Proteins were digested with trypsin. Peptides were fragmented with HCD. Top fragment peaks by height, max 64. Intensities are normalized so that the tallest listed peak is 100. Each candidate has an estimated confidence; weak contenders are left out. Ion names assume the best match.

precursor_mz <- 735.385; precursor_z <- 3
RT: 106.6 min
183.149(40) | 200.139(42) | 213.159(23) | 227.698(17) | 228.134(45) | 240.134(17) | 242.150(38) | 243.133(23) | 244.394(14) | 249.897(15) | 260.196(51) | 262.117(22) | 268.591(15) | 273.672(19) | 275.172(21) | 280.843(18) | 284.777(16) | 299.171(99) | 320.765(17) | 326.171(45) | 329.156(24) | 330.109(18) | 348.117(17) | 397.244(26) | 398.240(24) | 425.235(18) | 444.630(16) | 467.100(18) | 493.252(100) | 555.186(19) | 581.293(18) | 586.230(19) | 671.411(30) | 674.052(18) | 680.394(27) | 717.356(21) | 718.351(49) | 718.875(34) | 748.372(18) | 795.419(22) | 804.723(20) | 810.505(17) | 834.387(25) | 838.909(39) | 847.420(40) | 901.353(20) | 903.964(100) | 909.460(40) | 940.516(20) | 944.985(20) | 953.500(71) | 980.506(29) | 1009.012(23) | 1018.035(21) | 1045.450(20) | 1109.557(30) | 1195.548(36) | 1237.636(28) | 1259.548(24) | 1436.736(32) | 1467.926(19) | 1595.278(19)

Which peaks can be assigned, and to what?
y2 = 260.20, b3 = 299.17, b4 = 398.24, y5 = 680.39, y12 2+ = 718.88, y6 = 795.42, y14-NH3 2+ = 838.91, y14 2+ = 847.42, y15 2+ = 903.96, y7 = 909.46, y16-NH3 2+ = 944.99, y16 2+ = 953.50, y8 = 980.51, y17-NH3 2+ = 1009.01, y9 = 1109.56, y10 = 1237.64, y12 = 1436.74

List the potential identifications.
  AVQVIQEAQKEANDYKELK [90%]

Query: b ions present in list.
b3 and b4.

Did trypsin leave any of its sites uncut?
The missed-cleavage count is 2, with no cut after K10 and K16.